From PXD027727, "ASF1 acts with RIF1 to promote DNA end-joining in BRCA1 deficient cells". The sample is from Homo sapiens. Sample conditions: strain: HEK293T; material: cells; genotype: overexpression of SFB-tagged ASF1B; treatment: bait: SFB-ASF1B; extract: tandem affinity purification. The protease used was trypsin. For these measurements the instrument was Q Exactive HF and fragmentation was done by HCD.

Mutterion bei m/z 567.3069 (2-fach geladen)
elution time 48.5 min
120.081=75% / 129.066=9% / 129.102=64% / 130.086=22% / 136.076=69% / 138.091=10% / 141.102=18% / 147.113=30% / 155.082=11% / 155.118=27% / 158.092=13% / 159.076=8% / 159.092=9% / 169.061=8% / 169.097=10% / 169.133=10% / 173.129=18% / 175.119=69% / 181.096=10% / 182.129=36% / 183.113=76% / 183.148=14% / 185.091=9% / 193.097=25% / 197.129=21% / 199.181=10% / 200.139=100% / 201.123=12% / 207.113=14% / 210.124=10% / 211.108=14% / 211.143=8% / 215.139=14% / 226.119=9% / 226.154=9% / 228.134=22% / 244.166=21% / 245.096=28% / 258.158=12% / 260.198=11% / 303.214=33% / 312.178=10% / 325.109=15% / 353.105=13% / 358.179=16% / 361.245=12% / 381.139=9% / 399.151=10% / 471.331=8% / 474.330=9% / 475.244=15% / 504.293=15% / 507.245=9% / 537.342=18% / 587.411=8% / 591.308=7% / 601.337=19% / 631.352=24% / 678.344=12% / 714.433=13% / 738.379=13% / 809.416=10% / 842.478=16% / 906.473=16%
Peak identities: 147.11 is y1 +K | 244.17 is y2 +P | 601.34 is y5 +PM(ox)L | 906.47 is y8 +SAF | 228.13 is b2 +NI | 129.10 is y1-H2O | 130.09 is y1-NH3 | 226.15 is y2-H2O | 537.34 is y5-CH4SO | 842.48 is y8-CH4SO | 210.12 is b2-H2O | 211.11 is b2-NH3 | 200.14 is a2 | 358.18 is int PM(ox)L | 120.08 is immonium F
Rank 1: NISAFPM(ox)LPK
Reliability: 99%
Theoretical neutral mass: 1132.5951 Da
Precursor mass error: +3.7 ppm
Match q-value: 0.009
Protein: Nuclear receptor coactivator 3 (NCOA3, Q9Y6Q9)
Observed mass: 1132.599 Da